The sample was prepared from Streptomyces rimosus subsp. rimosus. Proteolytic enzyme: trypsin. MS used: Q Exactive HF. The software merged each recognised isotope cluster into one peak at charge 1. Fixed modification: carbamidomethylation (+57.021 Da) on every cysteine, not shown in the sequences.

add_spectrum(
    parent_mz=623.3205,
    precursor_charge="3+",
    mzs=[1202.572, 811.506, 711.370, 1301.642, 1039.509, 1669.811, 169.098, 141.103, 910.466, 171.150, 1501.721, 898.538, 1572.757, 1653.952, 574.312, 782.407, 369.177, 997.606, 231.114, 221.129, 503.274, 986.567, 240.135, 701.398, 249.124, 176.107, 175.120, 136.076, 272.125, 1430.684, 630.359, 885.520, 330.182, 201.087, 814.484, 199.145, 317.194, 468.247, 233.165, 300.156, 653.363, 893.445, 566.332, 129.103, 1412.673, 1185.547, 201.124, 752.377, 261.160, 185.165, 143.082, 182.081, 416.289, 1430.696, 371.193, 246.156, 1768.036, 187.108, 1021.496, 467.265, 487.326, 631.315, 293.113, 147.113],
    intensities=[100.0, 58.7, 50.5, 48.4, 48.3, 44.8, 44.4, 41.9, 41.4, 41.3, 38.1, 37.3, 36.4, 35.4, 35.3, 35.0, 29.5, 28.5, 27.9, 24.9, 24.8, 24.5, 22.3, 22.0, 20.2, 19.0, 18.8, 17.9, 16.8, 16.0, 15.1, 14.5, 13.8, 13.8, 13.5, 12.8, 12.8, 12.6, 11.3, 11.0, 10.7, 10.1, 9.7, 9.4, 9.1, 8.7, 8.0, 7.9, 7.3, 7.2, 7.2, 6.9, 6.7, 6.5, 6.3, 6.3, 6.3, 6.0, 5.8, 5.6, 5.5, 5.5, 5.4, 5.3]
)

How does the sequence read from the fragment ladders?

With a charge of 3+, the precursor at m/z 623.3205 amounts to 1866.940 Da as a neutral molecule.

Take water plus a proton (19.018) as the start and read the y series from the C-terminus:
y1 175.120: +156.102 = R
y2 246.156: +71.036 = A
y3 317.194: +71.038 = A
y4 503.274: +186.080 = W
y5 574.312: +71.038 = A
y6 711.370: +137.058 = H
y7 782.407: +71.037 = A
y8 910.466: +128.059 = Q
y9 1039.509: +129.043 = E
y10 1202.572: +163.063 = Y
y11 1301.642: +99.070 = V
y12 1430.684: +129.042 = E
y13 1501.721: +71.037 = A
y14 1572.757: +71.036 = A
y15 1669.811: +97.054 = P
Subtract the last y ion from the whole peptide (MH+): 198.14 = perhaps V + V

Reading, N- to C-terminus: [198.14]PAAEVYEQAHAWAAR (unresolved stretches are given as masses).

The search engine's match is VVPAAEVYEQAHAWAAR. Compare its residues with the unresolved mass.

198.14 Da is VV, whose residues add up to 198.137.
The peptide's calculated mass is 1866.938 Da.

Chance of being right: 0.99
Annotation: [(136.076, "immonium Y"), (141.103, "PA-CO internal"), (143.082, "AA internal"), (169.098, "PA internal"), (171.150, "a2"), (175.120, "y1"), (199.145, "b2"), (201.087, "AE internal"), (240.135, "PAA internal"), (246.156, "y2"), (272.125, "AAE internal"), (293.113, "YE internal"), (300.156, "AEV internal"), (317.194, "y3"), (369.177, "PAAE internal"), (371.193, "AAEV internal"), (468.247, "PAAEV internal"), (503.274, "y4"), (574.312, "y5"), (711.370, "y6"), (782.407, "y7"), (893.445, "y8-NH3"), (910.466, "y8"), (1021.496, "y9-H2O"), (1039.509, "y9"), (1185.547, "y10-NH3"), (1202.572, "y10"), (1301.642, "y11"), (1412.673, "y12-H2O"), (1430.684, "y12"), (1501.721, "y13"), (1572.757, "y14"), (1669.811, "y15")]